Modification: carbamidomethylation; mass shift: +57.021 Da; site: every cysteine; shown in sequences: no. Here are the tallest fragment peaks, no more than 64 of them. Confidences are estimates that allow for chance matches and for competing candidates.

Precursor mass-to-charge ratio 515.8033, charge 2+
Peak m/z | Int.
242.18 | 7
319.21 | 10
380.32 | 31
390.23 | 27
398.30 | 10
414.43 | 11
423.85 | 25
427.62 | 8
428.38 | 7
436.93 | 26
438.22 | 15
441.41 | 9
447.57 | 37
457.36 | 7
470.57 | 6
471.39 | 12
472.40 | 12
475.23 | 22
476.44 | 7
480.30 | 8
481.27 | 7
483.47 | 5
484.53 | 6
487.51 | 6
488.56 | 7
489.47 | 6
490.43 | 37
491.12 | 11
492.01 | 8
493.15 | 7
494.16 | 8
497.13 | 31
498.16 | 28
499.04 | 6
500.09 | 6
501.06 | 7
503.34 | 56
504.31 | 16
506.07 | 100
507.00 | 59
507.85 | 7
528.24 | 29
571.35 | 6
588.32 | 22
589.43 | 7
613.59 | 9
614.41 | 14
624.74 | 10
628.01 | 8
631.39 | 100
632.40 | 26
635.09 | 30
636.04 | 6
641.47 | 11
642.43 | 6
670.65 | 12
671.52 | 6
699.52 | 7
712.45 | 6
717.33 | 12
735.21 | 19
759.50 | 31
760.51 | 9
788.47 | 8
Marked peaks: y3 +SGR 319.21, y4 +A 390.23, y5 +I 503.34, y6 +Q 631.39, y7 +K 759.50, y7^2 380.32, y8^2 +I 436.93, b5 528.24, b6 +I 641.47, b7 +A 712.45, y5+i 504.31, y6+i 632.40, y7+i 760.51
Top hit: SAIKQIASGR (0.99)
Mods: none
Chemical formula: C43H79N15O14
Monoisotopic mass: 1029.5931 Da
Explained intensity: 34%
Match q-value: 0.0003

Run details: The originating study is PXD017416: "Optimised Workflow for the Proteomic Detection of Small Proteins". Sample origin: Bacillus subtilis subsp. subtilis str. 168. Sample conditions: strain: 168 trp+; material: cells (intracellular proteins); extract: Arg-C digest; method: LTQ Orbitrap Elite, CID. For these spectra the fragmentation method was CID. Fragments were measured at unit resolution, so match them within 0.5 m/z.